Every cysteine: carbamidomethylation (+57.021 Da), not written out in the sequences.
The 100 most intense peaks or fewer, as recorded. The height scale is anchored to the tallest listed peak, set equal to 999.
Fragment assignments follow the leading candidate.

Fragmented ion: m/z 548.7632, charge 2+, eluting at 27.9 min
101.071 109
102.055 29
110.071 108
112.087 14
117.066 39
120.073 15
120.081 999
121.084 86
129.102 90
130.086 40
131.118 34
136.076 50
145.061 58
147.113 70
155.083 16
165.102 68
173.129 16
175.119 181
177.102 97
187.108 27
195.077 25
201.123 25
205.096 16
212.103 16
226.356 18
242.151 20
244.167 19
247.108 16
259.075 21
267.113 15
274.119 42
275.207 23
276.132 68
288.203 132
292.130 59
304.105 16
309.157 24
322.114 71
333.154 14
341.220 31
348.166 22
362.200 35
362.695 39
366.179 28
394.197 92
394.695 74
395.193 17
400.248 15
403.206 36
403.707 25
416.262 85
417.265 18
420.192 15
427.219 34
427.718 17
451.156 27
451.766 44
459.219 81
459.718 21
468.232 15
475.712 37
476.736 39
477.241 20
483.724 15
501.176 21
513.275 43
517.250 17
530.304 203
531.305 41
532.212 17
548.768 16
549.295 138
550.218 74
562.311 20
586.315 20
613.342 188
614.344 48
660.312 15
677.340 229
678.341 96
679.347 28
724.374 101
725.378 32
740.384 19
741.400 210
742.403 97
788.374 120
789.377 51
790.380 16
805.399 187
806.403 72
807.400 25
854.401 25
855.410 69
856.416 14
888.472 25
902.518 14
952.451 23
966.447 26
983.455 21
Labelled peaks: 101.07 = immonium Q, 112.09 = immonium R-NH3, 117.07 = a2, 120.08 = immonium F, 121.08 = immonium F M+1, 145.06 = b2, 175.12 = y1, 177.10 = int GF-CO, 205.10 = int GF, 242.15 = int QL, 274.12 = b3-H2O, 276.13 = int FQ, 288.20 = y2, 292.13 = b3, 333.15 = int GFQ, 403.21 = y6++, 403.71 = y6++ M+1, 416.26 = y3, 417.27 = y3 M+1, 420.19 = b4, 476.74 = y7++, 477.24 = y7++ M+1, 513.28 = y4-NH3, 530.30 = y4, 531.31 = y4 M+1, 613.34 = y5-CH4SO, 614.34 = y5-CH4SO M+1, 660.31 = y5-NH3, 677.34 = y5, 678.34 = y5 M+1, 679.35 = y5 M+2, 741.40 = y6-CH4SO, 742.40 = y6-CH4SO M+1, 788.37 = y6-NH3, 789.38 = y6-NH3 M+1, 790.38 = y6-NH3 M+2, 805.40 = y6, 806.40 = y6 M+1, 807.40 = y6 M+2, 888.47 = y7-CH4SO
Top hit: SGFQM[+15.9949]NQLR [near certain, 99%]
Formula: C45H73N15O15S | Matched intensity: 64% | Precursor neutral mass: 1095.512 Da | Termini: one end was not made by the enzyme

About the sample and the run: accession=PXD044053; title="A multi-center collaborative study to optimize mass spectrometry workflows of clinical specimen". The sample was obtained from Homo sapiens. The protein sample was treated with trypsin for digestion. Fragmentation was carried out by HCD.